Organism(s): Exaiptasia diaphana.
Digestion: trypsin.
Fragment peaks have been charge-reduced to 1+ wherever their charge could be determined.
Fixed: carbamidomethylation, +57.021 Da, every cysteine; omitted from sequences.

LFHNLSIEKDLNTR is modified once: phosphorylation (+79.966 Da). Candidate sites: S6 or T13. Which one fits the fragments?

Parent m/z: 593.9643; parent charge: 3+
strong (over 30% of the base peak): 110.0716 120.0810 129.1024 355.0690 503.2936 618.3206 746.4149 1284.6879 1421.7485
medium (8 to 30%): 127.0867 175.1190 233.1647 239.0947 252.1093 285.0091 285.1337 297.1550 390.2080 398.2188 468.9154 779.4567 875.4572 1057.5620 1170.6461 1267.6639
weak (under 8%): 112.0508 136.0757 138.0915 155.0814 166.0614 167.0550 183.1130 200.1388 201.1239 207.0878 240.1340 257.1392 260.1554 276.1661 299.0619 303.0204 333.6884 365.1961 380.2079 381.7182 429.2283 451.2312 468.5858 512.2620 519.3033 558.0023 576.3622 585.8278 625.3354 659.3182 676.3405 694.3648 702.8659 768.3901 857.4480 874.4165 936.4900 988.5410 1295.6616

The assignment to S6 agrees with y4 at 503.2936, y5 at 618.3206 and y6 at 746.4149, while the assignment to T13 does not. The site is S6, and the peptide is written LFHNLS(ph)IEKDLNTR.

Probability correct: 99%
Peak labels:
ion	m/z
Imm-H	110.0716
Imm-F	120.0810
y1	175.1190
a2	233.1647
internal HN	252.1093
internal FH-CO	257.1392
y2	276.1661
internal FH	285.1337
y6-NH3²⁺	365.1961
b3-H2O	380.2079
y3	390.2080
b3	398.2188
y7-H2O²⁺	429.2283
y4	503.2936
b4	512.2620
y10-H3PO4²⁺	585.8278
y5	618.3206
b6-H3PO4	694.3648
y6	746.4149
y7-H2O	857.4480
y7	875.4572
b8-H3PO4	936.4900
y8	988.5410
y9-H3PO4	1057.5620
y10-H3PO4	1170.6461
y11-H3PO4	1284.6879
y12-H3PO4	1421.7485